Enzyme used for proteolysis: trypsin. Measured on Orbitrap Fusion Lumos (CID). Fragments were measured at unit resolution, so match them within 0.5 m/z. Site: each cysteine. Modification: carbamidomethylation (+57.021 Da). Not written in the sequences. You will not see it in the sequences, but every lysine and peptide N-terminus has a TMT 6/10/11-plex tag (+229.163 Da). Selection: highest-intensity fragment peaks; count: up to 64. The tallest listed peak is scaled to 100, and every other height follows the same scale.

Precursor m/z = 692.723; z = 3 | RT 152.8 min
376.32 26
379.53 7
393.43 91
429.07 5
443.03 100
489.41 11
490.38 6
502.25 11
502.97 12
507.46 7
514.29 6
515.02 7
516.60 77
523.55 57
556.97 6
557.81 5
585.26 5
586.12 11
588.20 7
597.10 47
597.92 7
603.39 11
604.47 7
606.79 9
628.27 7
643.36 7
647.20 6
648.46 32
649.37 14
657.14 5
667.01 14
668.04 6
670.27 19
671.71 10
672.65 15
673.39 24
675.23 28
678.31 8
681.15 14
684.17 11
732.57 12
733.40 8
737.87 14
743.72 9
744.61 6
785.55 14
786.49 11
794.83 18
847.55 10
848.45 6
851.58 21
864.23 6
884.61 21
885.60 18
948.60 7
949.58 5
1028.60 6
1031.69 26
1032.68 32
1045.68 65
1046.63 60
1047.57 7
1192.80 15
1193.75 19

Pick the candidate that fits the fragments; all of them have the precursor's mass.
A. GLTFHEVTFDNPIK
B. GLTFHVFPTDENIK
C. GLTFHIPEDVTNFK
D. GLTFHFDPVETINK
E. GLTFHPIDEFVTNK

Selected: B, GLTFHVFPTDENIK. Matched b and y ions stand at 9 for A, 20 for B, 6 for C, 9 for D and 7 for E.

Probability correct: 99%
What each peak is: y1 +K (376.32), y2 +I (489.41), y3 +N (603.39), y4 +E (732.57), y5 +D (847.55), y6 +T (948.60), y7 +P (1045.68), y7(2+) (523.55), y8 +F (1192.80), y8(2+) (597.10), b4 (648.46), b5 +H (785.55), b5(2+) (393.43), b6 +V (884.61), b6(2+) (443.03), b7 +F (1031.69), b7(2+) (516.60), b11(2+) (737.87), b12(2+) +N (794.83), y7-17 (1028.60), b7-18(2+) (507.46), b4+i (649.37), y5+i (848.45), y6+i (949.58)